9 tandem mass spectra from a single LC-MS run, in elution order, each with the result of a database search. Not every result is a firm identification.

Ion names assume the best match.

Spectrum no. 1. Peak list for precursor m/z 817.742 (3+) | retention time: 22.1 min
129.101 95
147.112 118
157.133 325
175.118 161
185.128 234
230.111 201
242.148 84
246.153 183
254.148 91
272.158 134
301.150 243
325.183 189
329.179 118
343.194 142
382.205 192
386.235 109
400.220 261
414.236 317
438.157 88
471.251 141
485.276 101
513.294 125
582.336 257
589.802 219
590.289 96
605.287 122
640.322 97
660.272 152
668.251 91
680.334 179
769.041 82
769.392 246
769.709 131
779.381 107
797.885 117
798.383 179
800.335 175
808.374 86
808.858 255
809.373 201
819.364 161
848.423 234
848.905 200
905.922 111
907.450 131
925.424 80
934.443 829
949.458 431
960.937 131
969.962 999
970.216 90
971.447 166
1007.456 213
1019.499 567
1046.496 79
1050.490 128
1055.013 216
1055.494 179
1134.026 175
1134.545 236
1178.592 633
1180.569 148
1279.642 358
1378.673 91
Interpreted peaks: 175.118 = y1 +R; 246.153 = y2 +A; 485.276 = y5 +APA; 582.336 = y6 +P; 1178.592 = y12; 589.802 = y12++; 1279.642 = y13 +T; 640.322 = y13++; 797.885 = y16++ +SEV; 848.423 = y17++ +T; 905.922 = y18++ +D; 934.443 = y19++ +G; 969.962 = y20++ +A; 1055.013 = y22++ +AV; 185.128 = b2 +AI; 272.158 = b3 +S; 343.194 = b4 +A; 414.236 = b5 +A; 513.294 = b6 +V; 1019.499 = b22++; 925.424 = y19-H2O++; 1046.496 = y22-NH3++; 254.148 = b3-H2O; 325.183 = b4-H2O; 1055.494 = b12-H2O; 157.133 = a2; 230.111 = int(SAA); 242.148 = int(AAV); 329.179 = int(SAAV); 798.383 = y16++ 13C
Putative peptide: AISAAVAGDTSEVTPSSHSTPAPAAR
Estimated probability: 0.99
Theoretical neutral mass: 2450.2037 Da
Matched intensity: 58%
Measured neutral mass: 2450.204 Da
Residues the ladder does not order: A1-I2, S11-V13, P15-T20, P23-A24

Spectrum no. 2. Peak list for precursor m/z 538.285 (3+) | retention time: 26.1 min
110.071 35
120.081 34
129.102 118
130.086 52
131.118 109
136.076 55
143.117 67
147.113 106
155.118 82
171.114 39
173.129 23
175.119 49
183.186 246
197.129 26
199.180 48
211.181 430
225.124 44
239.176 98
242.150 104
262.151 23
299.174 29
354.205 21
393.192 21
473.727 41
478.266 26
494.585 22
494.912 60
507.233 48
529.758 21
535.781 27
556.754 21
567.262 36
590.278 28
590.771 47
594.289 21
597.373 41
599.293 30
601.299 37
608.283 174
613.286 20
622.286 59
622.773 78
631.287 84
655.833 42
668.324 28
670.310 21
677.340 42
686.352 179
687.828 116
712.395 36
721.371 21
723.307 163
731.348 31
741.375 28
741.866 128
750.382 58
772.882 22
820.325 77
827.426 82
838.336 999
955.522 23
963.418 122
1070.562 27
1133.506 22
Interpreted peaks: 147.113 = y1 +K; 597.373 = y5; 712.395 = y6 +D; 827.426 = y7 +N[Deamidated]; 955.522 = y8 +K; 478.266 = y8++; 1070.562 = y9 +D; 535.781 = y9++; 601.299 = y10++ +M; 686.352 = y12++ +GL; 750.382 = y13++ +Q; 242.150 = b2 +IQ; 299.174 = b3 +G; 129.102 = y1-H2O; 130.086 = y1-NH3; 741.375 = y13-H2O++; 741.866 = y13-NH3++; 225.124 = b2-NH3; 668.324 = b12-H2O++; 110.071 = immonium H
Putative peptide: IQGLMDKN[Deamidated]DHSLLK
Estimated probability: 0.99
Theoretical neutral mass: 1611.8290 Da
Matched intensity: 24%
Measured neutral mass: 1611.833 Da
Residues the ladder does not order: H10-L13

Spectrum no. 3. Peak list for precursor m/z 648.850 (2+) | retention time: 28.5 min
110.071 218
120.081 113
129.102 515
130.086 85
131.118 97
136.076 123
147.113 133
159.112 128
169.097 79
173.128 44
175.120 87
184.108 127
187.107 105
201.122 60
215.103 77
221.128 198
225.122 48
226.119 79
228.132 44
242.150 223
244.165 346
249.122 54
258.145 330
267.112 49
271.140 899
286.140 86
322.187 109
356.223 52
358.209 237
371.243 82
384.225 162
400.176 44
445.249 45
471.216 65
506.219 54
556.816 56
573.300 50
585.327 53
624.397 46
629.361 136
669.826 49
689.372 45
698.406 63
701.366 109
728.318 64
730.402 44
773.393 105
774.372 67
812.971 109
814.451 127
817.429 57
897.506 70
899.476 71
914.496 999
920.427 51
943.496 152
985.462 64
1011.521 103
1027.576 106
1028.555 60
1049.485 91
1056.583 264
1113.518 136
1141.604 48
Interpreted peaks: 147.113 = y1 +K; 358.209 = y3 +PN; 585.327 = y5 +QV; 698.406 = y6 +I; 897.506 = y8 +AQ; 286.140 = b2 +[Carbamidomethyl]-DL; 400.176 = b3 +N; 471.216 = b4 +A; 129.102 = y1-H2O; 130.086 = y1-NH3; 258.145 = a2
Putative peptide: [Carbamidomethyl]-DLNAQIQVPNK
Estimated probability: 0.35
Measured neutral mass: 1295.685 Da

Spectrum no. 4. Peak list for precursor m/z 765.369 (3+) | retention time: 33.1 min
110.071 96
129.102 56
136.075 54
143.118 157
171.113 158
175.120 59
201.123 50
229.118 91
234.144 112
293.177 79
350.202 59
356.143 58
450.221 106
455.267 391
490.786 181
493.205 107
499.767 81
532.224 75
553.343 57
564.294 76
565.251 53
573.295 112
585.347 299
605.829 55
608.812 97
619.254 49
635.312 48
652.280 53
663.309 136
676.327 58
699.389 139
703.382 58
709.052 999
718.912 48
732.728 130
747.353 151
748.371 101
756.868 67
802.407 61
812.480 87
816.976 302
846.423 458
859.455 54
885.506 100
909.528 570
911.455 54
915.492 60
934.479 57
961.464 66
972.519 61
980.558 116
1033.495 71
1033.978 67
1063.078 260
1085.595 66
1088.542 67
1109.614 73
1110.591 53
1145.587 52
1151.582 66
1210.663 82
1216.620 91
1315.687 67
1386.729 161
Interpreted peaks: 1151.582 = y10; 846.423 = y15++; 961.464 = y17++ +TE; 1033.495 = y19++ +GS; 229.118 = b2 +LD; 201.123 = a2; 110.071 = immonium H
Putative peptide: LDGSTEPSNEILEQGSHDRPL
Estimated probability: 0.55
Alternative assignments: EVC[Carbamidomethyl]TLKLLC[Carbamidomethyl]FSGSERHSDR [0.05]
Different peptides fit this precursor.
Measured neutral mass: 2293.085 Da

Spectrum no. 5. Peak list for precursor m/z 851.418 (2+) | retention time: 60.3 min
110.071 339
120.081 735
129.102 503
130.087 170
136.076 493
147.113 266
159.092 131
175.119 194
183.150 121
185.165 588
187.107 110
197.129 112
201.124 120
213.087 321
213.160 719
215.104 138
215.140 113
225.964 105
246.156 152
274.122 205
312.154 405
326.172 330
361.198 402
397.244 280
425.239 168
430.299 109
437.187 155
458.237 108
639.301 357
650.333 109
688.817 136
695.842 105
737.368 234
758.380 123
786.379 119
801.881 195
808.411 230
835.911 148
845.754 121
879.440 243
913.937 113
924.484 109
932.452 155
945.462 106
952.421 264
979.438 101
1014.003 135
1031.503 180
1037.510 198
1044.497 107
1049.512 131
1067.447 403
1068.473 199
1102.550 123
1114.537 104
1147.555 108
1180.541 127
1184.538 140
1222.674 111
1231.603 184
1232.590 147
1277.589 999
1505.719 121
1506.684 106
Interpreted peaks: 175.119 = y1 +R; 361.198 = y2 +W; 952.421 = y7; 1067.447 = y8 +N[Deamidated]; 1180.541 = y9 +I; 1277.589 = y10 +P; 639.301 = y10++; 695.842 = y11++ +L; 1505.719 = y12 +D; 801.881 = y13++ +P; 197.129 = b2 +VP; 312.154 = b3 +D; 425.239 = b4 +L; 397.244 = a4; 326.172 = int(PDL); 120.081 = immonium F; 159.092 = immonium W
Putative peptide: VPDLPIN[Deamidated]NFSQDWR
Estimated probability: 0.95
Theoretical neutral mass: 1700.8158 Da
Matched intensity: 38%
Measured neutral mass: 1700.821 Da
Residues the ladder does not order: N8-D12

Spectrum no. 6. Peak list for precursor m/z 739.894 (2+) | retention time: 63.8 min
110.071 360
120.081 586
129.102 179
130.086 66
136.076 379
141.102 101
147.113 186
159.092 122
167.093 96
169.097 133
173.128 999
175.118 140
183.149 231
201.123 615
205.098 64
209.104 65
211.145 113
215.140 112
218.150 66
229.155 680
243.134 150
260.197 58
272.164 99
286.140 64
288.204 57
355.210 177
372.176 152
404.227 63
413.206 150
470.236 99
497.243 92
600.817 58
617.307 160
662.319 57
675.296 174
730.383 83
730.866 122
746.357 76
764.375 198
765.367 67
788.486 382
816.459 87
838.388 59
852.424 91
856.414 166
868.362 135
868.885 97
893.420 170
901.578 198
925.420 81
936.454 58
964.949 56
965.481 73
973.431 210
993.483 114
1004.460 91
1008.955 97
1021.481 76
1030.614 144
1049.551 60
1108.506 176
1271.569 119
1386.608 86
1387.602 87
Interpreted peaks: 147.113 = y1 +K; 260.197 = y2 +L; 788.486 = y8; 901.578 = y9 +L; 1030.614 = y10 +E; 205.098 = b2 +FG; 129.102 = y1-H2O; 130.086 = y1-NH3; 120.081 = immonium F
Putative peptide: FGGGEELGSVLATLK via the M+1 peak
Estimated probability: 0.85
Theoretical neutral mass: 1476.7824 Da
Matched intensity: 18%
Measured neutral mass: 1477.773 Da (M+1 peak)
Residues the ladder does not order: F1-G2, G3-E5, G8-T13

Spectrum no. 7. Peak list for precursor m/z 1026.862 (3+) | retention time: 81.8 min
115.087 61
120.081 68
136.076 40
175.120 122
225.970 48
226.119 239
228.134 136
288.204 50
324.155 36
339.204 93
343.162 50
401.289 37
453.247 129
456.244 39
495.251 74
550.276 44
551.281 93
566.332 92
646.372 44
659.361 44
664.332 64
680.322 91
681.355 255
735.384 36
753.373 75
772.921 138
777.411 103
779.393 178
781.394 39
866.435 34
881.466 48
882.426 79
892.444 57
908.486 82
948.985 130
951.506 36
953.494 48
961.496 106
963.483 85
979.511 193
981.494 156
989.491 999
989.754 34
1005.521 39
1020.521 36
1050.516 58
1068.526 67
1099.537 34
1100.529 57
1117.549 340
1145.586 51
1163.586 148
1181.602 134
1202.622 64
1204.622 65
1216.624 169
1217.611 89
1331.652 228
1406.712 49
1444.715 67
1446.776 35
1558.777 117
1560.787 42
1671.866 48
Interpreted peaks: 175.120 = y1 +R; 288.204 = y2 +I; 401.289 = y3 +L; 646.372 = y5 +NM; 777.411 = y6 +M; 892.444 = y7 +D; 989.491 = y8 +P; 495.251 = y8++; 1117.549 = y9 +Q; 1216.624 = y10 +V; 1331.652 = y11 +D; 1444.715 = y12 +L; 1558.777 = y13 +N; 1671.866 = y14 +I; 948.985 = y16++ +PQ; 1005.521 = y17++ +L; 753.373 = b7; 882.426 = b8 +E; 981.494 = b9 +V; 1068.526 = b10 +S; 1181.602 = b11 +L; 1406.712 = b13 +PQ; 1099.537 = y9-H2O; 1100.529 = y9-NH3; 550.276 = y9-H2O++; 963.483 = b9-H2O; 1050.516 = b10-H2O; 1163.586 = b11-H2O; 953.494 = a9; 1020.521 = precursor-H2O+++; 226.119 = int(PQ); 228.134 = int(NI); 324.155 = int(PPE); 339.204 = int(LPQ); 343.162 = int(NLD); 453.247 = int(PQIN); 456.244 = int(NIEV); 551.281 = int(PPENI); 566.332 = int(PQINL); 681.355 = int(PQINLD)
Putative peptide: TTPPENIEVSLPQINLDVQPDMNMLIR via the M+1 peak
Estimated probability: 0.99
Theoretical neutral mass: 3076.5573 Da
Matched intensity: 74%
Measured neutral mass: 3077.564 Da (M+1 peak)
Residues the ladder does not order: T1-I7, P12-Q13, N23-M24

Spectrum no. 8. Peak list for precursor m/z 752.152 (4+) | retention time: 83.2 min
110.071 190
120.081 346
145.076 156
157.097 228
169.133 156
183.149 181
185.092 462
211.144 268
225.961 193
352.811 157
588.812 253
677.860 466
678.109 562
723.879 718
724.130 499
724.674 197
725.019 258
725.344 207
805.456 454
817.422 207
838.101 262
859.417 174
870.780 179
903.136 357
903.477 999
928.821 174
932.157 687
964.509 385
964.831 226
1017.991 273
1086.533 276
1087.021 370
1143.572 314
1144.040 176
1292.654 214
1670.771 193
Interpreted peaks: 805.456 = y7; 588.812 = y10++ +FSH; 1017.991 = y18++; 1086.533 = y19++ +H; 724.674 = y19+++; 870.780 = y23+++; 903.136 = y24+++ +P; 932.157 = y25+++ +S; 964.509 = y26+++ +P; 211.144 = b2 +IP; 677.860 = b13-H2O++; 183.149 = a2; 110.071 = immonium H; 120.081 = immonium F; 903.477 = y24+++ 13C
Putative peptide: IPSPVLIIHGTEDEVIDFSHGLALFER via the M+1 peak
Estimated probability: 0.90
Theoretical neutral mass: 3003.5706 Da
Matched intensity: 48%
Measured neutral mass: 3004.579 Da (M+1 peak)
Residues the ladder does not order: V5-I8, G10-D17, F18-H20, G21-R27

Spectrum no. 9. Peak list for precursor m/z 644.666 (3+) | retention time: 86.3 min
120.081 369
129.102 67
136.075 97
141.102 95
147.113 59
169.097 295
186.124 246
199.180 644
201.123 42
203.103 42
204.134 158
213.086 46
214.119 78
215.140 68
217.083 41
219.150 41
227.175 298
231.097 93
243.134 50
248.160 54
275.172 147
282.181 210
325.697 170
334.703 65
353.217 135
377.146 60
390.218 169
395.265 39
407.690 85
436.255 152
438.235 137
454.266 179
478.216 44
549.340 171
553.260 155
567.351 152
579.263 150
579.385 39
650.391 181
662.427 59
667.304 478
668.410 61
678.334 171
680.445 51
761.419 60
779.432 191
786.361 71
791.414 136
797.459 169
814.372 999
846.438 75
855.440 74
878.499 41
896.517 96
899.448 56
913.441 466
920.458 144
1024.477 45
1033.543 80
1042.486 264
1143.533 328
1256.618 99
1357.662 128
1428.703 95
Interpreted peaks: 147.113 = y1 +K; 248.160 = y2 +T; 478.216 = y4 +DD; 579.263 = y5 +T; 678.334 = y6 +V; 791.414 = y7 +L; 920.458 = y8 +E; 1033.543 = y9 +L; 214.119 = b2 +NV; 786.361 = b8; 899.448 = b9 +L; 129.102 = y1-H2O; 231.097 = y4-NH3++; 186.124 = a2
Putative peptide: NVSEVADALLELVTDDTK
Estimated probability: 0.90
Theoretical neutral mass: 1930.9735 Da
Matched intensity: 15%
Measured neutral mass: 1930.976 Da
Residues the ladder does not order: N1-V2, S3-A8

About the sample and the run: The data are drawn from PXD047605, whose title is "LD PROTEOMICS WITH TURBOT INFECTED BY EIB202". In terms of species, the sample is from Scophthalmus maximus. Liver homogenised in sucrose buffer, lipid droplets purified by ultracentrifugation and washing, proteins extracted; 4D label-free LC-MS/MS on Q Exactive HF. Recorded for this sample: material: liver lipid droplets; time: 48 hours post-injection; treatment: PBS injection (control). The peptides result from digestion with trypsin. These are HCD spectra acquired on Q Exactive HF.